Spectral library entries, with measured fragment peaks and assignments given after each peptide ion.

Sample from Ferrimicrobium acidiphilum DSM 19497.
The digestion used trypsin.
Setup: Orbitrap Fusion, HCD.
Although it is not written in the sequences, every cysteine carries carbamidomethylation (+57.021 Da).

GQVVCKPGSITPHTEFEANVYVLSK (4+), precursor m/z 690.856
#1 169.061: 21 = b2-NH3
#2 171.149: 5
#3 173.379: 4
#4 173.397: 46
#5 186.087: 52 = b2
#6 234.145: 6 = y2
#7 240.133: 4
#8 260.107: 8 = int VC
#9 271.124: 5
#10 272.107: 6
#11 285.156: 11 = b3
#12 289.133: 10 = int CK
#13 347.230: 8 = y3
#14 359.176: 5 = int VVC
#15 446.300: 9 = y4
#16 609.361: 20 = y5
#17 618.736: 3
#18 672.360: 5 = b6
#19 682.344: 6
#20 682.602: 5
#21 682.848: 11
#22 708.437: 6 = y6
#23 732.391: 4
#24 740.061: 12
#25 787.396: 8 = b15-H2O^2
#26 792.911: 3
#27 793.067: 17 = y21^3
#28 817.411: 10 = y14^2
#29 820.426: 10
#30 822.481: 6 = y7
#31 826.093: 27 = y22^3
#32 826.428: 58 = b8
#33 842.424: 4
#34 853.112: 5
#35 853.441: 13
#36 859.117: 35 = y23^3
#37 859.450: 100 = y23^3 13C
#38 893.512: 7 = y8
#39 896.454: 4
#40 916.438: 4
#41 926.448: 5
#42 934.448: 7 = b17^2
#43 934.958: 14 = b17^2 13C
#44 961.956: 4
#45 969.976: 8 = b18^2
#46 971.003: 4
#47 983.984: 4
#48 997.022: 4
#49 1009.978: 4
#50 1022.552: 6 = y9
#51 1027.498: 9
#52 1036.529: 14 = y19-NH3^2
#53 1045.037: 54 = y19^2
#54 1045.537: 78 = y19^2 13C
#55 1066.036: 6
#56 1109.104: 6
#57 1109.577: 7 = b11-H2O
#58 1169.617: 5 = y10
#59 1170.632: 6
#60 1189.600: 7
#61 1298.653: 5 = y11
#62 1299.662: 6 = y11 13C
#63 1399.722: 5 = y12
#64 1634.812: 5
Assignment confidence: 99%

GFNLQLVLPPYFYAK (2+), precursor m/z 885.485
#1 150.551: 5
#2 158.702: 4
#3 163.418: 5
#4 173.385: 31
#5 173.404: 33
#6 175.064: 6
#7 177.101: 6 = a2
#8 182.805: 6
#9 185.154: 5
#10 205.097: 6 = b2
#11 215.140: 6
#12 319.140: 24 = b3
#13 349.649: 7
#14 404.226: 7 = a4
#15 432.223: 18 = b4
#16 505.243: 8 = int PPYF
#17 528.280: 8 = y4
#18 543.256: 13 = b5-NH3
#19 560.280: 7 = b5
#20 568.342: 6
#21 605.967: 5
#22 656.339: 16 = b6-NH3
#23 673.363: 15 = b6
#24 708.546: 6
#25 739.338: 10 = int PPYFYA
#26 755.408: 22 = b7-NH3
#27 772.437: 18 = b7
#28 788.396: 12 = y6
#29 867.439: 10
#30 868.483: 19 = b8-NH3
#31 869.506: 6
#32 998.532: 100 = y8
#33 1097.601: 69 = y9
#34 1184.629: 12
#35 1210.679: 61 = y10
#36 1220.654: 9
#37 1321.730: 11
#38 1338.736: 30 = y11
Assignment confidence: 99%

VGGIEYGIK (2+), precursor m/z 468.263
#1 129.102: 5 = a2
#2 130.086: 2 = y1-NH3
#3 136.075: 2 = Y immonium
#4 143.118: 4 = int GI-CO
#5 147.113: 3 = y1
#6 157.097: 12 = b2
#7 171.112: 1 = int GI
#8 173.382: 2
#9 173.400: 8
#10 211.073: 1
#11 214.119: 3 = b3
#12 251.102: 1
#13 260.197: 1 = y2
#14 279.101: 1
#15 299.209: 4 = y3-H2O
#16 317.219: 5 = y3
#17 327.207: 1 = b4
#18 357.179: 2 = int GGIE
#19 429.905: 1
#20 433.247: 1
#21 480.283: 10 = y4
#22 520.237: 1
#23 577.265: 3
#24 591.315: 2 = y5-H2O
#25 609.326: 15 = y5
#26 652.320: 2
#27 662.352: 2
#28 690.344: 3
#29 722.413: 4 = y6
#30 753.366: 2
#31 779.432: 33 = y7
#32 818.431: 1
#33 836.454: 100 = y8
Assignment confidence: 99%

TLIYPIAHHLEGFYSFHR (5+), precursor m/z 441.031
#1 173.399: 43
#2 175.119: 12 = y1
#3 183.150: 20
#4 187.144: 100 = a2
#5 187.633: 5
#6 199.181: 16
#7 209.103: 12 = int AH
#8 215.139: 22 = b2
#9 249.160: 46 = int IY-CO
#10 277.156: 5 = int IY
#11 278.652: 8
#12 294.649: 6
#13 295.153: 6 = y2-NH3
#14 312.179: 18 = y2
#15 328.224: 20 = b3
#16 346.162: 6 = int AHH
#17 355.175: 18 = y5^2
#18 399.717: 12
#19 419.232: 6
#20 428.230: 9
#21 428.471: 17
#22 428.723: 29
#23 428.968: 13
#24 431.542: 9 = y10^3
#25 459.248: 35 = y3
#26 463.298: 8
#27 467.229: 6
#28 477.228: 6 = y11^3
#29 487.767: 13
#30 500.913: 18 = y12^3
#31 501.578: 6
#32 501.764: 13
#33 521.748: 6 = y8^2
#34 538.942: 8
#35 546.280: 72 = y4
#36 548.298: 6
#37 556.299: 13 = int PIAHH
#38 564.958: 6
#39 569.296: 8
#40 570.957: 47 = y14^3
#41 578.294: 6
#42 645.308: 9
#43 646.815: 32 = y10^2
#44 709.344: 52 = y5
#45 715.342: 12 = y11^2
#46 750.862: 24 = y12^2
#47 792.384: 9
#48 798.408: 7 = y13-H2O^2
#49 807.406: 27 = y13^2
#50 855.445: 10
#51 856.433: 18
#52 857.422: 7
#53 913.437: 34 = y7
#54 1002.508: 11
#55 1042.481: 33 = y8
#56 1155.563: 18 = y9
#57 1292.605: 12
Assignment confidence: 99%